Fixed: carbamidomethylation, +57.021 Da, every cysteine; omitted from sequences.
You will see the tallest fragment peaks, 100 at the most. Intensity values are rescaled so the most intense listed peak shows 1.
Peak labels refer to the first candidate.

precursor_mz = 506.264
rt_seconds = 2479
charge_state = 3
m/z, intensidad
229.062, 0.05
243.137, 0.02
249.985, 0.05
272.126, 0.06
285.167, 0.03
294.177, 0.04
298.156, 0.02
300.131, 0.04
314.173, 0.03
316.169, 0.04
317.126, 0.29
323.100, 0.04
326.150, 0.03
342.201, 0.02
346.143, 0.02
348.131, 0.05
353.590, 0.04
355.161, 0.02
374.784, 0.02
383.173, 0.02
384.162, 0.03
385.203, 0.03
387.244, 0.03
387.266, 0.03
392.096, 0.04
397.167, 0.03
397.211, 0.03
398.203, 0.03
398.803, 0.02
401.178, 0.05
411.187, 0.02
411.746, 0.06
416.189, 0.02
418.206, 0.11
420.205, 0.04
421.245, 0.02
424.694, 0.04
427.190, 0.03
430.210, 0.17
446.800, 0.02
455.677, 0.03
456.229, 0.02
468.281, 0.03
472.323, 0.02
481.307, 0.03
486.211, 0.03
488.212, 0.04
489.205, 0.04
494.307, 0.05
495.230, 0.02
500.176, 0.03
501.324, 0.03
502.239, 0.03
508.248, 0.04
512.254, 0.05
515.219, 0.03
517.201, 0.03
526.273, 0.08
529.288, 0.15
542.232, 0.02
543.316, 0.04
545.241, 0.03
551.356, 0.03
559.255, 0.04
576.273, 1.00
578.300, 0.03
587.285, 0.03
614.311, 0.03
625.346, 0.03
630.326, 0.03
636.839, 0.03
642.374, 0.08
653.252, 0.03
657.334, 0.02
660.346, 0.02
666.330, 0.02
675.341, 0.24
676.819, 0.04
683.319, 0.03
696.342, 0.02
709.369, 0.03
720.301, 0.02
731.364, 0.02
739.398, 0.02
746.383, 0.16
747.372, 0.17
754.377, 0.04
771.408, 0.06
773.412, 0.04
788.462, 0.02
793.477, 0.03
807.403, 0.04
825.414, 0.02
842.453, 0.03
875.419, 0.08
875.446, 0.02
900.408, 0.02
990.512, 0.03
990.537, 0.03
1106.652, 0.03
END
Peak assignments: 229.062 [b2-NH3+], 314.173 [internal LEA], 316.169 [internal MAL], 317.126 [b3+], 342.201 [internal VLE], 401.178 [y3-NH3+], 418.206 [y3+], 430.210 [b4+], 488.212 [y4-NH3+], 512.254 [b5-NH3+], 529.288 [b5+], 559.255 [y5-NH3+], 576.273 [y5+], 625.346 [b6-NH3+], 642.374 [b6+], 657.334 [y6-H2O+], 675.341 [y6+], 746.383 [y7+], 754.377 [b7-NH3+], 771.408 [b7+], 825.414 [b8-NH3+], 842.453 [b8+], 875.419 [y8+]
Best candidate: NMALVLEAVASNER
Confidence: 99%
Lower-ranked matches: n/a
Modifications: none | Share of listed intensity explained: 52% | Backbone bonds with an ion: 8 of 13 | Protein match: Small ribosomal subunit protein uS4 (rpsD, B8H053) | Location: 149-162 | Organism: Caulobacter vibrioides | Order taken from the database: N1-A3, A10-S11, N12-R14

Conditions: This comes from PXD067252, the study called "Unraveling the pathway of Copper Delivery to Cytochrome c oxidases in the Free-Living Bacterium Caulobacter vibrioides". The sample derives from Caulobacter vibrioides NA1000. Experimental condition: strain: NA1000; material: whole cells. The protease used was trypsin. Spectra from timsTOF Pro.